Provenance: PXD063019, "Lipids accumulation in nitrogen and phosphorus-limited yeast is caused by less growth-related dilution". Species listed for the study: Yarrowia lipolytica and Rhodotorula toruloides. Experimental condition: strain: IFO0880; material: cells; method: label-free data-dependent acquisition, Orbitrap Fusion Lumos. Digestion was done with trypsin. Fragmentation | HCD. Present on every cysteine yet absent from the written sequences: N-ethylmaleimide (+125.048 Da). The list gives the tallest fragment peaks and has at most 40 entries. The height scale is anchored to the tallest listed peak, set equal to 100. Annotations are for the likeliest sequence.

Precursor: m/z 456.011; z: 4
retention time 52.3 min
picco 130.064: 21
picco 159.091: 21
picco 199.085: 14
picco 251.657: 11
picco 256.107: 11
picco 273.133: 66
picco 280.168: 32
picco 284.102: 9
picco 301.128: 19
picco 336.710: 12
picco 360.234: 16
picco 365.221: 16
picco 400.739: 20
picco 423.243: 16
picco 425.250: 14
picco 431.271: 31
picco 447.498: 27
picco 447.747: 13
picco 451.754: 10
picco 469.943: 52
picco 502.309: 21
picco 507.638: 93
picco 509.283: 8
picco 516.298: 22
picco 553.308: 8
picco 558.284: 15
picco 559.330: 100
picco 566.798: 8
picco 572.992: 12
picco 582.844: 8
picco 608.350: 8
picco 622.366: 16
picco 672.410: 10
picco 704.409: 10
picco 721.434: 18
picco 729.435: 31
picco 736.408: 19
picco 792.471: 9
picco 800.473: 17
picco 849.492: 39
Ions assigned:
| m/z | ion |
|---|---|
| 159.091 | imm W |
| 251.657 | y5++ |
| 273.133 | a2 |
| 280.168 | y6++ |
| 284.102 | b2-NH3 |
| 301.128 | b2 |
| 336.710 | y7++ |
| 360.234 | y3 |
| 365.221 | y8++ |
| 400.739 | y9++ |
| 431.271 | y4 |
| 451.754 | p-NH3++++ |
| 469.943 | y15+++ |
| 502.309 | y5 |
| 507.638 | y16+++ |
| 559.330 | y6 |
| 566.798 | b11-NH3++ |
| 582.844 | y13++ |
| 672.410 | y7 |
| 704.409 | y15++ |
| 729.435 | y8 |
| 800.473 | y9 |
Likeliest peptide: NWLSRPPAVAGLGAAGRK
Chance of being right: 99%
Modifications: none | Calculated mass: 1820.0169 Da | Explained intensity: 68% | Residues the ladder does not order: N1-W2, S4-R5, P6-V9, G16-K18